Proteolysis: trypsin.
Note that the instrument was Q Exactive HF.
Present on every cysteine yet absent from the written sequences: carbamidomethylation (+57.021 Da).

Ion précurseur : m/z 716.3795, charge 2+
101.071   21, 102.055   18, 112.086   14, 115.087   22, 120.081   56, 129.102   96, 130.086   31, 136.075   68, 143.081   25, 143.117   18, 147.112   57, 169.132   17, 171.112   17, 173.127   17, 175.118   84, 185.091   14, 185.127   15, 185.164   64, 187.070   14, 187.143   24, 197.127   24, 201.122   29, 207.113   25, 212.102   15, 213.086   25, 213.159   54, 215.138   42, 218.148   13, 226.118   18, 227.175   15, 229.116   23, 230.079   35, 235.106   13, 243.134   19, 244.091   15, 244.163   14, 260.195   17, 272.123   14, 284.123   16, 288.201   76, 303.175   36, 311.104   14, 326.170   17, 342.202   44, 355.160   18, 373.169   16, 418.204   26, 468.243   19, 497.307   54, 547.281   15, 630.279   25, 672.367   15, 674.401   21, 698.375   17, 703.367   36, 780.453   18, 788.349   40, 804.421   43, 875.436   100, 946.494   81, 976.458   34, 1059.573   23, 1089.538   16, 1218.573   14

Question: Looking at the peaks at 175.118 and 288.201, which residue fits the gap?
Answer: A residue mass of 113.084, that of leucine or isoleucine (L/I), matches the observed gap of 113.083.

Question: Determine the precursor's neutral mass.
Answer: 1430.744 Da [(m/z − 1.00728) × 2].

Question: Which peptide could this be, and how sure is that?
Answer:
  AAETLAATGVSGDLR [high, 99%]

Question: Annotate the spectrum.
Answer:
- y1, 175.118
- y10, 946.494
- y2, 288.201
- y8, 804.421
- y7, 703.367
- b2, 143.081
- y11, 1059.573
- a2, 115.087
- b5-H2O, 468.243
- immonium E, 102.055
- b4-H2O, 355.160
- b4, 373.169
- y5, 547.281
- immonium R-NH3, 112.086
- b3, 272.123

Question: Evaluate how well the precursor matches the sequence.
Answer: With a calculated m/z of 716.3755, the error comes to +5.5 ppm.